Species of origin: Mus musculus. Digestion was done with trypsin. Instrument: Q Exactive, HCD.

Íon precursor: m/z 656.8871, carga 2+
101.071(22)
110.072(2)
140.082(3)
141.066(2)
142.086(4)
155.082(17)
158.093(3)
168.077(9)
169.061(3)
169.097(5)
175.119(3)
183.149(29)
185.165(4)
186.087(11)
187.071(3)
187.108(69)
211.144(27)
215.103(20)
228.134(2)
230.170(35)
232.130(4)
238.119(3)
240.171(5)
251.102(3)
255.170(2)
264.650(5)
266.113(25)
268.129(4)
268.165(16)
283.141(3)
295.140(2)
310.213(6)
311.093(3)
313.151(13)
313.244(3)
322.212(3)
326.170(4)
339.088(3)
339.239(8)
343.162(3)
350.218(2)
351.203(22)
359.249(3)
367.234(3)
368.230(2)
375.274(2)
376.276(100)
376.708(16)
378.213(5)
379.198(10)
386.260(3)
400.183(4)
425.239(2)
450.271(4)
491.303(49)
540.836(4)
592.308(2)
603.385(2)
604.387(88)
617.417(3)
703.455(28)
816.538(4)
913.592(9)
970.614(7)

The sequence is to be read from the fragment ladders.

Neutral precursor mass: 1311.760 Da, from m/z 656.8871 at charge 2+.

In the y series, reading runs from the C-terminus and begins at water plus a proton (19.018):
y1 376.276: +357.258 = K(+229.16)
y2 491.303: +115.027 = D
y3 604.387: +113.084 = L/I
y4 703.455: +99.068 = V
y5 816.538: +113.083 = L/I
y6 913.592: +97.054 = P
y7 970.614: +57.022 = G
Intact peptide (MH+) less the final y ion: 342.15 = an unassigned stretch

The b ions, taken from the N-terminus, build up from a proton (1.007):
b2 215.103: +214.096 = tentatively D + V, order unknown
b3 343.162: +128.059 = Q
b4 400.183: +57.021 = G

Combined: [214.096 Da]QGPLVLDK(+229.16). These steps give only the mass of each gap. L stands for leucine or isoleucine, which have the same mass.

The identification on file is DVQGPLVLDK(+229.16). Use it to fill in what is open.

Gap 214.096 -> DV (214.095)
Whole peptide: calculated 1311.760 Da, measured 1311.760.

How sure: high
Fragment matches:
m/z 101.071: immonium Q
m/z 155.082: internal GP
m/z 158.093: internal QG-CO
m/z 183.149: internal PL-CO
m/z 186.087: internal QG
m/z 187.108: a2
m/z 211.144: internal PL
m/z 215.103: b2
m/z 228.134: internal VQ
m/z 230.170: whole tag
m/z 268.165: internal GPL
m/z 283.141: internal QGP
m/z 310.213: internal PLV
m/z 343.162: b3
m/z 359.249: y1-NH3
m/z 367.234: internal GPLV
m/z 376.276: y1
m/z 400.183: b4
m/z 491.303: y2
m/z 540.836: y8-H2O 2+
m/z 592.308: b6-H2O
m/z 604.387: y3
m/z 703.455: y4
m/z 816.538: y5
m/z 913.592: y6
m/z 970.614: y7